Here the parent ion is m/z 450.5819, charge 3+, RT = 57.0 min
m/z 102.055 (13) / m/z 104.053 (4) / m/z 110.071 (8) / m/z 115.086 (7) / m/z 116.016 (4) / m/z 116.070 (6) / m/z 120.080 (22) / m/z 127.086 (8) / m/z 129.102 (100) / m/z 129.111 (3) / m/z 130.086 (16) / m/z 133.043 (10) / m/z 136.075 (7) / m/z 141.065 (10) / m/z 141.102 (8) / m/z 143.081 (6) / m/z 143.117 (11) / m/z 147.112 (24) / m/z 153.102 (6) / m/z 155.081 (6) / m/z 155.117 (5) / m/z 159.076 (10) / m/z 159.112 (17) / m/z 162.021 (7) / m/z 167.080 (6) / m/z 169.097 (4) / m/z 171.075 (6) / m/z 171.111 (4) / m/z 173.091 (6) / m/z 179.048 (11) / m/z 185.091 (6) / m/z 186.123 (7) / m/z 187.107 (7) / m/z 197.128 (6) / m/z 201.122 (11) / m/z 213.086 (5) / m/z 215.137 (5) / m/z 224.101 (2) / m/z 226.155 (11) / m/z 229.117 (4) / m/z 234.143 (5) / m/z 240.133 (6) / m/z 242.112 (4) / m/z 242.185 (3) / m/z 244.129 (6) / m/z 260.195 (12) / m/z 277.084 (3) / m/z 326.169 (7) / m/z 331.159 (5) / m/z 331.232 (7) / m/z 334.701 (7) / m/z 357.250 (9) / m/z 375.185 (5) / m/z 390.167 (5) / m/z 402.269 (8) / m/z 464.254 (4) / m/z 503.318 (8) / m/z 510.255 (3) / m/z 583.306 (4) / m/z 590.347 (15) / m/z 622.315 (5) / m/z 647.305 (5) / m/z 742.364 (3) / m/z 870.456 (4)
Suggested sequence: M[Oxidation]EIKEISTAALK (confidence 0.99)
Mass error: -2.5 ppm
Backbone bonds with an ion: 9 of 11
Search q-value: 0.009
Order not shown by the fragments: M1-E2, K4-E5
Peak annotations:
m/z 102.055 (13) <immonium E> / m/z 104.053 (4) <immonium M> / m/z 110.071 (8) <none> / m/z 115.086 (7) <none> / m/z 116.016 (4) <none> / m/z 116.070 (6) <none> / m/z 120.080 (22) <none> / m/z 127.086 (8) <none> / m/z 129.102 (100) <y1-H2O> / m/z 129.111 (3) <none> / m/z 130.086 (16) <y1-NH3> / m/z 133.043 (10) <none> / m/z 136.075 (7) <none> / m/z 141.065 (10) <none> / m/z 141.102 (8) <none> / m/z 143.081 (6) <none> / m/z 143.117 (11) <none> / m/z 147.112 (24) <y1> / m/z 153.102 (6) <none> / m/z 155.081 (6) <none> / m/z 155.117 (5) <none> / m/z 159.076 (10) <none> / m/z 159.112 (17) <none> / m/z 162.021 (7) <none> / m/z 167.080 (6) <none> / m/z 169.097 (4) <none> / m/z 171.075 (6) <none> / m/z 171.111 (4) <none> / m/z 173.091 (6) <none> / m/z 179.048 (11) <none> / m/z 185.091 (6) <none> / m/z 186.123 (7) <none> / m/z 187.107 (7) <none> / m/z 197.128 (6) <none> / m/z 201.122 (11) <none> / m/z 213.086 (5) <b2-CH4SO> / m/z 215.137 (5) <none> / m/z 224.101 (2) <none> / m/z 226.155 (11) <none> / m/z 229.117 (4) <none> / m/z 234.143 (5) <none> / m/z 240.133 (6) <none> / m/z 242.112 (4) <none> / m/z 242.185 (3) <y2-H2O> / m/z 244.129 (6) <none> / m/z 260.195 (12) <y2> / m/z 277.084 (3) <b2> / m/z 326.169 (7) <b3-CH4SO> / m/z 331.159 (5) <none> / m/z 331.232 (7) <y3> / m/z 334.701 (7) <none> / m/z 357.250 (9) <none> / m/z 375.185 (5) <none> / m/z 390.167 (5) <b3> / m/z 402.269 (8) <y4> / m/z 464.254 (4) <none> / m/z 503.318 (8) <y5> / m/z 510.255 (3) <b9++> / m/z 583.306 (4) <b5-CH4SO> / m/z 590.347 (15) <y6> / m/z 622.315 (5) <none> / m/z 647.305 (5) <b5> / m/z 742.364 (3) <none> / m/z 870.456 (4) <none>

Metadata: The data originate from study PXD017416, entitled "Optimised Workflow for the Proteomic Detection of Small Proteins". Sampled organism(s): Bacillus subtilis subsp. subtilis str. 168. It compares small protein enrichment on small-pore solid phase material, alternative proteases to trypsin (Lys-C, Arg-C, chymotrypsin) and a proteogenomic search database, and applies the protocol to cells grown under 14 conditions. Conditions of this sample: strain: 168 trp+; material: cells (intracellular proteins); extract: Lys-C digest; method: Q Exactive, HCD. Protease for the digest: trypsin. How were the ions fragmented? By HCD.